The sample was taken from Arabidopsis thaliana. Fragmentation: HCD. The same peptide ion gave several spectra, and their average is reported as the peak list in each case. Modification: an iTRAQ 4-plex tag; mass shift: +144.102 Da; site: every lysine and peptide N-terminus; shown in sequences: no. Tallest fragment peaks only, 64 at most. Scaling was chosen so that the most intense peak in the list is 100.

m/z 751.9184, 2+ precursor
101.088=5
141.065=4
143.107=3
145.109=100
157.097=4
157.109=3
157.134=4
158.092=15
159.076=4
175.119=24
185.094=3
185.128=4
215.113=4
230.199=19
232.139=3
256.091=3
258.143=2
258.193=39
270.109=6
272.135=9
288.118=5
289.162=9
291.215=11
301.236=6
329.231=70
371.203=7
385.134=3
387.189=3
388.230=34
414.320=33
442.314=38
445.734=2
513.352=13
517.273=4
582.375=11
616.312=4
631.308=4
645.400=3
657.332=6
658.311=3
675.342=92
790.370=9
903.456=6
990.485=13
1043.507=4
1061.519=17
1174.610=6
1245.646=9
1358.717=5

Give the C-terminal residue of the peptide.
Arginine, written R.

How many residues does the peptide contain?
14 residues long.

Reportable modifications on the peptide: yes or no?
No modifications to list.

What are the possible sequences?
#1 IAIASLDGTEVGGR [confident, 99%]

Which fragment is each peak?
- 141.065: internal-AS-H2O
- 145.109: intact tag
- 157.097: internal-VG
- 157.109: y1-H2O
- 157.134: internal-AI-CO
- 158.092: y1-NH3
- 159.076: internal-AS
- 175.119: y1
- 185.128: internal-AI
- 215.113: y2-NH3
- 230.199: a1
- 232.139: y2
- 258.193: b1
- 270.109: internal-GTE-H2O
- 272.135: y3-NH3
- 288.118: internal-GTE
- 289.162: y3
- 301.236: a2
- 329.231: b2
- 371.203: y4-NH3
- 387.189: internal-ASLD
- 388.230: y4
- 414.320: a3
- 442.314: b3
- 513.352: b4
- 517.273: y5
- 582.375: b5-H2O
- 657.332: y7-H2O
- 658.311: y7-NH3
- 675.342: y7
- 790.370: y8
- 903.456: y9
- 990.485: y10
- 1043.507: y11-H2O
- 1061.519: y11
- 1174.610: y12
- 1245.646: y13

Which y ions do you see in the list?
y1, y2, y3, y4, y5, y7, y8, y9, y10, y11, y12 and y13.

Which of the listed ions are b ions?
b1, b2, b3 and b4.

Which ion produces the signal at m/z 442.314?
mz=442.314; ion=b3; description=the first 3 residues (IAI), charge 1+